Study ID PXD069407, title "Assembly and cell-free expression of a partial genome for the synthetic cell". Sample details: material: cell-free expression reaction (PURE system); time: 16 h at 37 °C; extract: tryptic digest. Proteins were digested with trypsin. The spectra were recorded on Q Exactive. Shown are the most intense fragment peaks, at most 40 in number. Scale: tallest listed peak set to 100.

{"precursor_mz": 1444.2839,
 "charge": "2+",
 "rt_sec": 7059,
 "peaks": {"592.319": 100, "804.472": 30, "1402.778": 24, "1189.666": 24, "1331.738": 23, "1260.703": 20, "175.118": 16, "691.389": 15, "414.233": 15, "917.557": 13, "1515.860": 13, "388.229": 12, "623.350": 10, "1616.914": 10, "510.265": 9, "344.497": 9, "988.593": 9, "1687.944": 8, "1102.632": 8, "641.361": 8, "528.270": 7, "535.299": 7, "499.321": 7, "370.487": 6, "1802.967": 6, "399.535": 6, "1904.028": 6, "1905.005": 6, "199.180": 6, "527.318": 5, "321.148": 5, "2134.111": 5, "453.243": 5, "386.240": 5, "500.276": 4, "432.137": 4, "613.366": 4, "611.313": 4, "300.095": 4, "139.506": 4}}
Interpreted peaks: 175.12 [y1]; 388.23 [y3]; 535.30 [y4]; 592.32 [y5]; 691.39 [y6]; 804.47 [y7]; 917.56 [y8]; 988.59 [y9]; 1102.63 [y10]; 1189.67 [y11]; 1260.70 [y12]; 1331.74 [y13]; 1402.78 [y14]; 1515.86 [y15]; 1616.91 [y16]; 1687.94 [y17]; 1802.97 [y18]; 1904.03 [y19]; 2134.11 [y21]; 527.32 [b6]; 641.36 [b8]; 623.35 [b8-H2O]; 199.18 [a2]; 499.32 [a6]; 613.37 [a8]
Best hit: IIGSGVGGITETDATLAAASNAILVGFNVR (prob. 0.99)
Calculated mass: 2886.5451 Da; Precursor error: +2.8 ppm; Matched intensity: 81%; Bonds covered: 21 of 29; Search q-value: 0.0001; Observed mass: 2886.553 Da; Stretches of unproven order: I1-V6, T10-E11, N28-V29